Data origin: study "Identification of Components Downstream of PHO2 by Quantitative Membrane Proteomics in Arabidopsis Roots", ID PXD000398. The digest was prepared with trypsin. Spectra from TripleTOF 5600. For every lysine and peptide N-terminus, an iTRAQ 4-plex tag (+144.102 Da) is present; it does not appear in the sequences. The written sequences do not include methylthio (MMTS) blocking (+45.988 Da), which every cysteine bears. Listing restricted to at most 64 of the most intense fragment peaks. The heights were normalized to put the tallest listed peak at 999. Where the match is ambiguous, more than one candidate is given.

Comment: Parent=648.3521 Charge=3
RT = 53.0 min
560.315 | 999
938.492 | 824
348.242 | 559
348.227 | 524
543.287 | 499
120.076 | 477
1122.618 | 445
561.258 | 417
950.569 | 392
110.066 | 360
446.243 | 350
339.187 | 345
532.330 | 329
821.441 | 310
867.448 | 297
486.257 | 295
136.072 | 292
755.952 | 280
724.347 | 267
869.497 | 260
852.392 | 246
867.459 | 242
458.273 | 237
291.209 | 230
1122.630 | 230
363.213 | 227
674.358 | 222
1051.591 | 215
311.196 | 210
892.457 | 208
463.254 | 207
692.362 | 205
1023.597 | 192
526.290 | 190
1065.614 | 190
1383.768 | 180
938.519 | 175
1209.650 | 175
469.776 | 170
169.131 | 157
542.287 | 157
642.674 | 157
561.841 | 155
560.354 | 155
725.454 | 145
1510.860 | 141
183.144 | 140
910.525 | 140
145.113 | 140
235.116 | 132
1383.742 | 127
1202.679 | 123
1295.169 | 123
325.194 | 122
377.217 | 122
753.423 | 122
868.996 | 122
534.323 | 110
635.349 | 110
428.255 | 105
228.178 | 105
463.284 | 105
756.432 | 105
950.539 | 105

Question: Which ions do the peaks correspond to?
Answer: 348.242: y2, 560.315: y4, 674.358: y5, 821.441: y6, 892.457: y7, 339.187: b2, 486.257: b3, 543.287: b4, 753.423: b6, 377.217: b6 2+, 867.459: b7, 938.492: b8, 1051.591: b9, 526.290: b9 2+, 1122.618: b10, 635.349: b11 2+, 1383.742: b12, 692.362: b12 2+, 446.243: y3-NH3, 311.196: a2, 642.674: precursor-NH3 3+

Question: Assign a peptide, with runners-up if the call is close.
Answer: GHFGPINALAFNPDGK
Certainty: 99%

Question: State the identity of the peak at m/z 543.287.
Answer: The signal at m/z 543.287 corresponds to b4, namely the first 4 residues (GHFG), charge 1+.

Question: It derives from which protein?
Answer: Eukaryotic translation initiation factor 3 subunit I (TIF3I1, Q38884), residues 288 to 303 (other genes whose proteins hold it: 1).

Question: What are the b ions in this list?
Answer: b2, b3, b4, b6, b7, b8, b9, b10, b11 and b12.

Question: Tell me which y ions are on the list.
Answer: y2, y4, y5, y6 and y7.